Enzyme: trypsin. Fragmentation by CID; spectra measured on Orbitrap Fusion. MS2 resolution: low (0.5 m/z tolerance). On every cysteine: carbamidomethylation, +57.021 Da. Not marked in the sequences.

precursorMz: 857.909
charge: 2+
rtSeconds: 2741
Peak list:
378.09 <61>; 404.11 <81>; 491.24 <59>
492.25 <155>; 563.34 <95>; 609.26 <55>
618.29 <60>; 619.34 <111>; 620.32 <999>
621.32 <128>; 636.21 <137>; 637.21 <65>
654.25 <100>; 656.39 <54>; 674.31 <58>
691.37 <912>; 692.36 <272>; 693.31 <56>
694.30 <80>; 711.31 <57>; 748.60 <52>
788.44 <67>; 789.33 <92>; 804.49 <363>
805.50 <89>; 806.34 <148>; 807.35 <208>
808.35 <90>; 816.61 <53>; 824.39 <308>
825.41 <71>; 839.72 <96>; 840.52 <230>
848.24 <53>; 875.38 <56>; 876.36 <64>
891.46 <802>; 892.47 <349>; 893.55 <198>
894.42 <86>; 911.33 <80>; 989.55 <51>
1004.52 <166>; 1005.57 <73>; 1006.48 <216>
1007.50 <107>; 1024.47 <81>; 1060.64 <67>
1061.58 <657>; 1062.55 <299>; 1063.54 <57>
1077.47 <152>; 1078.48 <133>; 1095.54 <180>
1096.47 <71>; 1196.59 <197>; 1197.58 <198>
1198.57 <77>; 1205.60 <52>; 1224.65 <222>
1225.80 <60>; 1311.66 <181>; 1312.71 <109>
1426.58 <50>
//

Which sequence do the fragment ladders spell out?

Precursor: m/z 857.909; charge: 2+; neutral mass: 1713.803 Da.

The y-ion series, read from the C-terminus, with a start of 19.018 (water plus a proton):
y 378.09: +359.07 = a gap (residues unknown)
y 492.25: +114.16 = N
y 563.34: +71.09 = A
y 620.32: +56.98 = G
y 691.37: +71.05 = A
y 804.49: +113.12 = L/I
y 891.46: +86.97 = S
y 1004.52: +113.06 = L/I
y 1061.58: +57.06 = G
y 1224.65: +163.07 = Y
y 1311.66: +87.01 = S
y 1426.58: +114.92 = D
How far from the last y ion to MH+? 288.23 = a gap that could be C(+57.02) + K/Q

b series from the N-terminal end, starting value H+ (1.007):
b 404.11: +403.10 = a gap (residues unknown)
b 491.24: +87.13 = S
b 654.25: +163.01 = Y
b 711.31: +57.06 = G
b 824.39: +113.08 = L/I
b 911.33: +86.94 = S
b 1024.47: +113.14 = L/I
b 1095.54: +71.07 = A

These steps get as far as [288.23]DSYGLSLAGAN[359.07], leaving the gaps open. L stands for leucine or isoleucine, which have the same mass.

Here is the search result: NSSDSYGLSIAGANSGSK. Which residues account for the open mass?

NSS weighs 288.107, for the gap of 288.23.
SGSK weighs 359.180, for the gap of 359.07.
Peptide mass: 1713.781 Da (calculated).

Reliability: 99%
Matched peaks:
y4	378.09
y5	492.25
y6	563.34
y7	620.32
y8	691.37
y9	804.49
y10	891.46
y11	1004.52
y12	1061.58
y13	1224.65
y14	1311.66
y14++	656.39
y15	1426.58
b4	404.11
b5	491.24
b6	654.25
b7	711.31
b8	824.39
b9	911.33
b10	1024.47
b11	1095.54
y8-NH3	674.31
b6-H2O	636.21
b7-NH3	694.30
b8-H2O	806.34
b8-NH3	807.35
b10-H2O	1006.48
b11-H2O	1077.47
b13-H2O	1205.60
y7 isotope	621.32
y8 isotope	692.36
y9 isotope	805.50
b8-NH3 isotope	808.35
b8 isotope	825.41
y10 isotope	892.47
y11 isotope	1005.57
y12 isotope	1062.55
b11 isotope	1096.47
y13 isotope	1225.80
y14 isotope	1312.71